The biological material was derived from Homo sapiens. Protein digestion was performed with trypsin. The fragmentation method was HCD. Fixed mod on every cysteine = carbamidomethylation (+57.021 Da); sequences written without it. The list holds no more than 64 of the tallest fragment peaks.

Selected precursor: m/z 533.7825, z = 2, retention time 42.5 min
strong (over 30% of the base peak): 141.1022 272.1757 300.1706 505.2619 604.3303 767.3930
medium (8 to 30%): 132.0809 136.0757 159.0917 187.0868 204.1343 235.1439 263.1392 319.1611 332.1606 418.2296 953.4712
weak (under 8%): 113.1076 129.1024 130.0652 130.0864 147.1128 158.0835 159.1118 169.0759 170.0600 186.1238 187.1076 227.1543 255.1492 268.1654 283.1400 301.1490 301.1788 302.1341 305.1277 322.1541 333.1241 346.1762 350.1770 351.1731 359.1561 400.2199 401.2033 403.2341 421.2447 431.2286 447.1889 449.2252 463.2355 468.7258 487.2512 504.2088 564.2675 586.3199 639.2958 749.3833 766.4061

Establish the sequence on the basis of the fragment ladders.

Taking the precursor at m/z 533.7825 with its charge of 2+, we get a neutral mass of 1065.550 Da.

The y series is read from the C-terminus and starts from water plus a proton (19.018):
y1 147.1128: +128.0950 = K
y2 204.1343: +57.0215 = G
y3 319.1611: +115.0268 = perhaps D
y4 418.2296: +99.0685 = V
y5 505.2619: +87.0323 = S
y6 604.3303: +99.0684 = V
y7 767.3930: +163.0627 = Y
y8 953.4712: +186.0782 = W
From the last y ion up to MH+: 113.09 = L/I

The b series is read from the N-terminus and starts from a proton (1.007):
b2 300.1706: +299.1633 = a gap that could be L/I + W
b3 463.2355: +163.0649 = Y

Combined: LWYVSV{115.0268}GK. These steps give only the mass of each gap. Leu and Ile weigh the same, so both are written L.

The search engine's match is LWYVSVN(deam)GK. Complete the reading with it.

115.0268 = N(deam) (calculated 115.027)
The whole peptide comes to 1065.549 Da, against 1065.550 measured.

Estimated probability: 0.99
Interpreted peaks: 129.1024: y1-18, 130.0864: y1-17, 136.0757: imm. Y, 147.1128: y1, 159.0917: imm. W, 186.1238: y2-18, 187.1076: y2-17, 204.1343: y2, 235.1439: int. YV-28, 263.1392: int. YV, 272.1757: a2, 300.1706: b2, 301.1490: y3-18, 302.1341: y3-17, 319.1611: y3, 359.1561: int. SVN(deam)G, 400.2199: y4-18, 401.2033: y4-17, 418.2296: y4, 463.2355: b3, 468.7258: y8-17^2, 487.2512: y5-18, 505.2619: y5, 586.3199: y6-18, 604.3303: y6, 749.3833: y7-18, 767.3930: y7, 953.4712: y8